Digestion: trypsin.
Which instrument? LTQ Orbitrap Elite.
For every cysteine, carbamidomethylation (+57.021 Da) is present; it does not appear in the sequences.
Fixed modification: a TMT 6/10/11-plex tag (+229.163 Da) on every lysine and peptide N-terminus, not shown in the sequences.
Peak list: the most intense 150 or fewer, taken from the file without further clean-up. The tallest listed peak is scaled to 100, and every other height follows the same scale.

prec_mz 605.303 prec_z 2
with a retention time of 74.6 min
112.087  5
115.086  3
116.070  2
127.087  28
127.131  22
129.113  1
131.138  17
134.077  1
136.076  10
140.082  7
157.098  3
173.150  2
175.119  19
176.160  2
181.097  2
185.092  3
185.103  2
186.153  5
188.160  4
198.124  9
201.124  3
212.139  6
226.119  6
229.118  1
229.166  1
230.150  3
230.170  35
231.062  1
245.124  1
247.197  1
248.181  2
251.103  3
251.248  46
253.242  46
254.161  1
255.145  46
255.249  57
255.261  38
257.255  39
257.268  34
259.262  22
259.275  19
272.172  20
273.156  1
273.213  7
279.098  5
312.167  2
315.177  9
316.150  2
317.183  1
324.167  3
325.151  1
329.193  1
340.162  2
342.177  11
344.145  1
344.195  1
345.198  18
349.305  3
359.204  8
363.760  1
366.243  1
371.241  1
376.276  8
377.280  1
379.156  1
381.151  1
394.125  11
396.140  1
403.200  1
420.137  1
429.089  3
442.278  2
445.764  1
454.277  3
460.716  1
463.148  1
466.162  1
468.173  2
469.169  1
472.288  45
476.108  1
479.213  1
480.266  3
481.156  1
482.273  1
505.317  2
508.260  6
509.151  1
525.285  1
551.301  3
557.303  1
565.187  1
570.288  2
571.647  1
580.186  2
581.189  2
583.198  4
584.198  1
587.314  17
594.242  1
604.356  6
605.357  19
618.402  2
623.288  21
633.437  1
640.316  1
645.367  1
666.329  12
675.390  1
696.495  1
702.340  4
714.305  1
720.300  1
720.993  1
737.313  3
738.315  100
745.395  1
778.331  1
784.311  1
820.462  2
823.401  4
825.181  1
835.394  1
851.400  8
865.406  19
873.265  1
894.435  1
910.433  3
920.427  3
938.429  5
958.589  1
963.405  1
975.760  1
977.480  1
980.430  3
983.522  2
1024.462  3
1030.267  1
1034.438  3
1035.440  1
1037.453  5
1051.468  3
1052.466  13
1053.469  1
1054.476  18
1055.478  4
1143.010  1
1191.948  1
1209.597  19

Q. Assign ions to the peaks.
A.
m/z 175.119: y1 +R
m/z 272.172: y2 +P
m/z 359.204: y3 +S
m/z 472.288: y4 +I
m/z 587.314: y5 +D
m/z 702.340: y6 +D
m/z 865.406: y7 +Y
m/z 345.198: b1 +D
m/z 508.260: b2 +Y
m/z 623.288: b3 +D
m/z 738.315: b4 +D
m/z 851.400: b5 +I
m/z 938.429: b6 +S
m/z 254.161: y2-H2O
m/z 255.145: y2-NH3
m/z 342.177: y3-NH3
m/z 454.277: y4-H2O
m/z 570.288: y5-NH3
m/z 720.300: b4-H2O
m/z 920.427: b6-H2O
m/z 480.266: a2
m/z 823.401: a5
m/z 910.433: a6
m/z 1209.597: prec
m/z 316.150: int. DIS
m/z 344.145: int. DDI
m/z 394.125: int. YDD
m/z 112.087: R-NH3 immonium
m/z 129.113: R immonium
m/z 136.076: Y immonium
m/z 230.170: intact tag
m/z 127.131: reporter
m/z 131.138: reporter

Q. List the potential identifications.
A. DYDDISPR - 99%